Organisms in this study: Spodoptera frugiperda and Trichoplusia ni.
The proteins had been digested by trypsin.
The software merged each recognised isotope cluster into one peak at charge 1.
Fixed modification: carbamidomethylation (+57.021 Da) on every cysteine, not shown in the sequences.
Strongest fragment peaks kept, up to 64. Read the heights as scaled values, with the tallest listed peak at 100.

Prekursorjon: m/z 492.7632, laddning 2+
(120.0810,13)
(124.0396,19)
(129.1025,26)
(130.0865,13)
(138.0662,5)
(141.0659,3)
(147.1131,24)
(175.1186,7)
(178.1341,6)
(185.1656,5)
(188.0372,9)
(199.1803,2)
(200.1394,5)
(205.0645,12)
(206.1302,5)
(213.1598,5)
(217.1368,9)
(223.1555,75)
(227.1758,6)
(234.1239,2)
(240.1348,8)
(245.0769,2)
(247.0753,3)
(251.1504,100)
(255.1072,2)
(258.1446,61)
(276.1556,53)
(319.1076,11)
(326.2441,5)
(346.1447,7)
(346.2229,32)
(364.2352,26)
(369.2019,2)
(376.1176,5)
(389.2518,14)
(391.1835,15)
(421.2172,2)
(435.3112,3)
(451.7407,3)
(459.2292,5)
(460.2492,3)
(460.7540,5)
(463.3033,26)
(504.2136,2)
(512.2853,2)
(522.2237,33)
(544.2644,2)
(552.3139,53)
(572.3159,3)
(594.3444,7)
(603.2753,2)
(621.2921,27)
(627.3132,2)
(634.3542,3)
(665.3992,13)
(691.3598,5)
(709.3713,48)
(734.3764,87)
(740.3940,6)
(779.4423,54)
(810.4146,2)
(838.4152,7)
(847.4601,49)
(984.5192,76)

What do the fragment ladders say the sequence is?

A neutral mass of 983.512 Da follows from the precursor at m/z 492.7632 with charge 2+.

y ladder from the C-terminus, baseline water + proton = 19.018:
y1 147.1131: +128.0953 = K
y2 276.1556: +129.0425 = E
y3 391.1835: +115.0279 = D
y4 522.2237: +131.0402 = M
y5 621.2921: +99.0684 = V
y6 734.3764: +113.0843 = L/I
y7 847.4601: +113.0837 = L/I
The gap from the last y ion to the whole peptide (MH+) is 137.06, which corresponds to H

The b series goes from the N-terminus, and its starting value is a proton (1.007):
b2 251.1504: +250.1431 = a gap (could be H + L/I, in either order)
b3 364.2352: +113.0848 = L/I
b4 463.3033: +99.0681 = V
b5 594.3444: +131.0411 = M
b6 709.3713: +115.0269 = D
b7 838.4152: +129.0439 = E
From the end of the b ladder to the whole peptide (MH+, less water): 128.09 = K

HLLVMDEK is the matched peptide, and its calculated mass is 983.511 Da. These steps cannot tell L from I.

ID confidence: 0.99
Peaks accounted for:
y1-H2O+	129.10
y1-NH3+	130.09
y1+	147.11
internal LV-CO	185.17
internal LL-CO	199.18
internal LV	213.16
a2+	223.16
internal LL	227.18
internal DE	245.08
internal MD	247.08
b2+	251.15
y2-H2O+	258.14
y2+	276.16
internal LLV	326.24
internal VMD	346.14
b3-H2O+	346.22
b3+	364.24
internal MDE	376.12
y3+	391.18
a4+	435.31
internal LVMD	459.23
b4+	463.30
y4-H2O+	504.21
y4+	522.22
b5+	594.34
y5+	621.29
b6-H2O+	691.36
b6+	709.37
y6+	734.38
a7+	810.41
b7+	838.42
y7+	847.46
prec+	984.52